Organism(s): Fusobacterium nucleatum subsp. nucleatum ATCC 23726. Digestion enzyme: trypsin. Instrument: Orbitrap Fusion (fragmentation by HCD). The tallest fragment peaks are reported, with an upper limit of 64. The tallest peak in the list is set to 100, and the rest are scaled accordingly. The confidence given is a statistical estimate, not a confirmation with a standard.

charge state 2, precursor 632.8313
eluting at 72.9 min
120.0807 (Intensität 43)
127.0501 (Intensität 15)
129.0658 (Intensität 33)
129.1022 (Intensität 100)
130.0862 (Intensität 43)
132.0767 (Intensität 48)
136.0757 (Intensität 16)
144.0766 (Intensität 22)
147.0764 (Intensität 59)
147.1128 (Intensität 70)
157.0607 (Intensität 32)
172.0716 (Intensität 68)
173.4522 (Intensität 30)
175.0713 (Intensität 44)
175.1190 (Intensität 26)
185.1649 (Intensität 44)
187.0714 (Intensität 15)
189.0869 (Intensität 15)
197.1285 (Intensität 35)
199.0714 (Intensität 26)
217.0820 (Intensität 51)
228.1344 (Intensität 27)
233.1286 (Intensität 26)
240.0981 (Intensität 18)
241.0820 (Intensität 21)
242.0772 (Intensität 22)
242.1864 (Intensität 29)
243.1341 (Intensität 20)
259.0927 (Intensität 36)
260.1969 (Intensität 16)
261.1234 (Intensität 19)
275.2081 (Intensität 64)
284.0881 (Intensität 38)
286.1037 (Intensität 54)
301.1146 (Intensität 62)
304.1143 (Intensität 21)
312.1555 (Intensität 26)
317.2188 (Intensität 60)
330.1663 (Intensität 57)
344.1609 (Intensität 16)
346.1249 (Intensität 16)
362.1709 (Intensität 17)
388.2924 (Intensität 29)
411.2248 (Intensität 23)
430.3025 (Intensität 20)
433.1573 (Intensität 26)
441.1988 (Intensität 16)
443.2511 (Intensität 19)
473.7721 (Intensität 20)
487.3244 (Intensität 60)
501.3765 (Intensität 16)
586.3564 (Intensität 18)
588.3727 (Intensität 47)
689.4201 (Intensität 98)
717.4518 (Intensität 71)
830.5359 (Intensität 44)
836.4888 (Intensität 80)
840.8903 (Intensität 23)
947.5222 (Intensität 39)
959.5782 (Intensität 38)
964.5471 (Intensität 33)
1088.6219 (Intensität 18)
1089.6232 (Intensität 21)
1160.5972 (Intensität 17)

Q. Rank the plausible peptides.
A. NGEQFTTGLGIK
ID confidence: confident, 99%

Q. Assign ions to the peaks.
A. 129.10 is y1-H2O, 689.42 is y7, 836.49 is y8, 147.11 is y1, 172.07 is b2, 301.11 is b3, 487.32 is y5, 317.22 is y3, 588.37 is y6, 130.09 is y1-NH3, 120.08 is imm. F, 947.52 is y9-NH3, 284.09 is b3-NH3, 964.55 is y9, 242.19 is y2-H2O, 228.13 is GLG internal, 144.08 is a2, 473.77 is y9-H2O^2, 430.30 is y4, 260.20 is y2
Probably co-isolated: SSEELSELLKK (2+, m/z 631.85): 175.07 is b2, 275.21 is y2, 304.11 is b3, 388.29 is y3, 433.16 is b4, 501.38 is y4, 717.45 is y6, 830.54 is y7, 959.58 is y8, 1088.62 is y9